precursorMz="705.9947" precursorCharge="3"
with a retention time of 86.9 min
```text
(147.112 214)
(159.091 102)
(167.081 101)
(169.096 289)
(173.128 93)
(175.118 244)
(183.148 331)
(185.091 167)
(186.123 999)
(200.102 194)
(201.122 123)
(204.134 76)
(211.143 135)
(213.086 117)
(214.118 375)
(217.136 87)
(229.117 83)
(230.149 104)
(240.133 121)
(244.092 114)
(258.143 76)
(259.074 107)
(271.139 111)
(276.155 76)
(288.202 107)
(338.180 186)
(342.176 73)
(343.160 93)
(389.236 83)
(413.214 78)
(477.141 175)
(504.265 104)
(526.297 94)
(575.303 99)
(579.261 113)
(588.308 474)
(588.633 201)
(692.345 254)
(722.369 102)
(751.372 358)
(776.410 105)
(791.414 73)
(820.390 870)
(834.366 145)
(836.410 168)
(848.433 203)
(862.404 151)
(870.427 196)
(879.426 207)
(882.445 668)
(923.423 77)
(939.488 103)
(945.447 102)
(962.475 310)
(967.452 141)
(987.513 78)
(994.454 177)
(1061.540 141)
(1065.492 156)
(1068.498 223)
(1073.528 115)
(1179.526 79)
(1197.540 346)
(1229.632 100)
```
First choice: TKFDQMTAQADQYGNELR 0.99
PTMs: none; Elemental formula: C89H138N26O32S; Monoisotopic mass: 2114.9691 Da; Precursor error: -3.2 ppm; Share of listed intensity explained: 17%; Bonds covered: 9 of 17; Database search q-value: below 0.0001; Protein: Intermediate filament protein ON3-like (LOC115585627, A0A671YCQ4); Location: 264-281; Measured neutral mass: 2114.962 Da; Order not shown by the fragments: T1-K2, F3-A8, G14-E16
Fragment matches:
175.118,y1
230.149,b2
288.202,y2
588.308,y5
751.372,y6
862.404,y7-NH3
879.426,y7
923.423,b8
994.454,y8
1065.492,y9

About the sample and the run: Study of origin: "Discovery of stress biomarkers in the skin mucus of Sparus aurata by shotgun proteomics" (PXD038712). The sample material stems from Sparus aurata. Sample conditions: material: skin mucus; treatment: hypoxia. Digested with trypsin. What were the spectra measured on? Q Exactive.